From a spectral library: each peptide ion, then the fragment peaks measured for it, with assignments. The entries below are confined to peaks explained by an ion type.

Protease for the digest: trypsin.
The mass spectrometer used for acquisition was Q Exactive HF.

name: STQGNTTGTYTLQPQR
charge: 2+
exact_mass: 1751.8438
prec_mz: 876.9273
ms2:
- x: 1436.711
  intensity: 29
  ann: "y13"
- x: 1380.690
  intensity: 9
  ann: "y12 isotope"
- x: 1379.696
  intensity: 7
  ann: "y12"
- x: 1266.646
  intensity: 22
  ann: "y11 isotope"
- x: 1265.648
  intensity: 21
  ann: "y11"
- x: 1164.600
  intensity: 37
  ann: "y10"
- x: 1063.551
  intensity: 46
  ann: "y9"
- x: 1006.526
  intensity: 13
  ann: "y8"
- x: 905.482
  intensity: 22
  ann: "y7"
- x: 774.383
  intensity: 9
  ann: "y14-NH3++"
- x: 773.885
  intensity: 6
  ann: "y14-H2O++"
- x: 742.420
  intensity: 24
  ann: "y6"
- x: 641.374
  intensity: 14
  ann: "y5"
- x: 528.289
  intensity: 30
  ann: "y4"
- x: 400.230
  intensity: 100
  ann: "y3"
- x: 374.167
  intensity: 7
  ann: "b4"
- x: 299.135
  intensity: 8
  ann: "b3-H2O"
- x: 175.119
  intensity: 8
  ann: "y1"
- x: 171.076
  intensity: 8
  ann: "b2-H2O"
Chance of being right: 0.99

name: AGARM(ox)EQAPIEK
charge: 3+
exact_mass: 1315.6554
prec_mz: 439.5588
ms2:
- x: 831.376
  intensity: 26
  ann: "b8"
- x: 760.339
  intensity: 22
  ann: "b7"
- x: 632.285
  intensity: 26
  ann: "b6"
- x: 623.318
  intensity: 56
  ann: "y11++"
- x: 614.807
  intensity: 37
  ann: "y11-NH3++"
- x: 591.820
  intensity: 41
  ann: "y11-CH4SO++ isotope"
- x: 591.317
  intensity: 35
  ann: "y11-CH4SO++"
- x: 557.329
  intensity: 23
  ann: "y5"
- x: 486.291
  intensity: 100
  ann: "y4"
- x: 380.674
  intensity: 30
  ann: "b7++"
- x: 340.185
  intensity: 17
  ann: "internal PIE"
- x: 276.156
  intensity: 38
  ann: "y2"
- x: 258.145
  intensity: 30
  ann: "y2-H2O"
- x: 243.650
  intensity: 26
  ann: "y4++"
- x: 147.113
  intensity: 29
  ann: "y1"
- x: 129.102
  intensity: 52
  ann: "y1-H2O"
Chance of being right: 0.99

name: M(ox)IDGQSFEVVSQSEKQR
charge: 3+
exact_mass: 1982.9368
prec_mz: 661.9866
ms2:
- x: 1189.616
  intensity: 17
  ann: "y10"
- x: 1060.570
  intensity: 20
  ann: "y9"
- x: 961.501
  intensity: 40
  ann: "y8"
- x: 853.908
  intensity: 16
  ann: "y15-NH3++"
- x: 805.401
  intensity: 39
  ann: "y14++ isotope"
- x: 804.900
  intensity: 35
  ann: "y14++"
- x: 776.392
  intensity: 12
  ann: "y13++"
- x: 775.403
  intensity: 15
  ann: "y6"
- x: 712.861
  intensity: 35
  ann: "y12++ isotope"
- x: 712.360
  intensity: 24
  ann: "y12++"
- x: 669.346
  intensity: 13
  ann: "y11++ isotope"
- x: 668.845
  intensity: 11
  ann: "y11++"
- x: 647.346
  intensity: 24
  ann: "y5"
- x: 640.985
  intensity: 48
  ann: "p-CH4SO+++ isotope"
- x: 640.651
  intensity: 23
  ann: "p-CH4SO+++"
- x: 595.811
  intensity: 13
  ann: "y10++ isotope"
- x: 595.310
  intensity: 11
  ann: "y10++"
- x: 530.793
  intensity: 9
  ann: "y9++"
- x: 481.255
  intensity: 12
  ann: "y8++"
- x: 431.721
  intensity: 14
  ann: "y7++"
- x: 431.273
  intensity: 9
  ann: "y3"
- x: 376.152
  intensity: 13
  ann: "b3"
- x: 261.126
  intensity: 18
  ann: "b2"
- x: 233.131
  intensity: 100
  ann: "a2"
- x: 120.081
  intensity: 13
  ann: "immonium F"
Chance of being right: 0.99